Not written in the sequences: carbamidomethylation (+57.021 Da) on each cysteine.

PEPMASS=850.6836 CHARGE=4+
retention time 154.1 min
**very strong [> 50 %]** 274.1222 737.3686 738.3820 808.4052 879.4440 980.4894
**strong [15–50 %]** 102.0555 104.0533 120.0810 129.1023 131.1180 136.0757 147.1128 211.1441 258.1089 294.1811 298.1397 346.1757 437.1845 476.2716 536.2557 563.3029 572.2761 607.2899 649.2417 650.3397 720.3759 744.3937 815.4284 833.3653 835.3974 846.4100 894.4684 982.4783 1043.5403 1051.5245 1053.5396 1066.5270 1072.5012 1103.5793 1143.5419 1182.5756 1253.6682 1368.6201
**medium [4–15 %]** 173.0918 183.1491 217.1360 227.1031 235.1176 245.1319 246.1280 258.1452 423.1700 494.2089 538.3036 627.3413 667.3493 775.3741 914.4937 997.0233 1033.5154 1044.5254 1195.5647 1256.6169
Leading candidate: VGGERFEAPEALFQPHLINVEGDGVAEMLFK 90%
Formula: C154H235N39O46S; Calculated mass: 3398.6969 Da; Mass error: +2.5 ppm; Explained intensity: 33%; Protein match: Actin-related protein 2 (DPMN_071390, A0A9D3Z2V3); Observed mass: 3398.705 Da
Fragment ions: 102.0555 imm(E), 104.0533 imm(M), 120.0810 imm(F), 129.1023 a(2), 147.1128 y(1), 294.1811 y(2), 298.1397 internal-EAP, 538.3036 y(4), 572.2761 b(11)(2+), 667.3493 y(5), 720.3759 y(6)-18, 738.3820 y(6), 775.3741 b(7), 846.4100 b(8), 894.4684 y(8), 1044.5254 b(19)-18(2+), 1053.5396 b(19)(2+), 1066.5270 y(10), 1072.5012 b(10), 1143.5419 b(11), 1195.5647 y(11), 1256.6169 b(12)
Further peaks fit a co-eluting peptide: LCYVALDFEQEMATAASSSSLEK/3 at m/z 850.73, with 274.1222 b(2), 437.1845 b(3), 476.2716 y(4), 536.2557 b(4), 563.3029 y(5), 607.2899 b(5), 650.3397 y(6), 737.3686 y(7), 808.4052 y(8), 835.3974 b(7), 879.4440 y(9), 980.4894 y(10), 1051.5245 y(11), 1368.6201 b(11)

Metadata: Taxonomy: Dreissena rostriformis bugensis. Experimental condition: material: digestive gland. Proteins were subjected to digestion with trypsin. Measurements were performed with Q Exactive HF-X as the instrument.